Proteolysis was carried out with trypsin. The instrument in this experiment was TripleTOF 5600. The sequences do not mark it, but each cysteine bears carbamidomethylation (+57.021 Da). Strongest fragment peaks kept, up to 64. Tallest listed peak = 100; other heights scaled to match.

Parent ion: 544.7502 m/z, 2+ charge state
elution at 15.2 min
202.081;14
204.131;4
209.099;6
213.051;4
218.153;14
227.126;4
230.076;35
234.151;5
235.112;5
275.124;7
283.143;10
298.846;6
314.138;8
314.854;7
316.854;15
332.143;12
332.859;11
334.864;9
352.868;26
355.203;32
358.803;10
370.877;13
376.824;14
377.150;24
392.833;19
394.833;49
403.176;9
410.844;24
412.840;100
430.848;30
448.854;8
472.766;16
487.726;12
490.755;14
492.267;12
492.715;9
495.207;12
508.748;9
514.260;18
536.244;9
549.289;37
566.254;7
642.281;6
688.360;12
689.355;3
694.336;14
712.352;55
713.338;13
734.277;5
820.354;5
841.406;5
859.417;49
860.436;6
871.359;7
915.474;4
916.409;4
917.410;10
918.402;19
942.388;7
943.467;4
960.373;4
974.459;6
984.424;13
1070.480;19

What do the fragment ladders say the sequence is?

Precursor m/z 544.7502, charge 2+, neutral mass 1087.486 Da.

Beginning at water plus a proton (19.018), read the y ions from the C-terminus:
y2 218.153: +199.135 = a gap that could be A + K
y3 355.203: +137.050 = H
y4 492.267: +137.064 = H
y5 549.289: +57.022 = G
y6 712.352: +163.063 = Y
y7 859.417: +147.065 = F
y8 974.459: +115.042 = D
Taking the last y ion from MH+ leaves 114.03 = N

Reading from the N-terminal end, the b series starts at a proton (1.007):
b2 230.076: +229.069 = a gap that could be D + N
b3 377.150: +147.074 = F
b? 734.277: +357.127 = a stretch that the mass alone does not identify
b? 942.388: +208.111 = a gap that could be A + H
Subtracting water and the last b ion from MH+: 128.09 = K

From b 942.388, y 218.153 and the neutral mass: 71.04 = A

The matching peptide is NDFYGHHAK; 1087.484 Da is its calculated mass.

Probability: 99%
Fragment matches:
y2 218.153
y3 355.203
y4 492.267
y5 549.289
y6 712.352
y7 859.417
y8 974.459
y8++ 487.726
b2 230.076
b3 377.150
b6 734.277
b7 871.359
b8 942.388
b2-NH3 213.051
a2 202.081
p-NH3++ 536.244
internal YGHH 495.207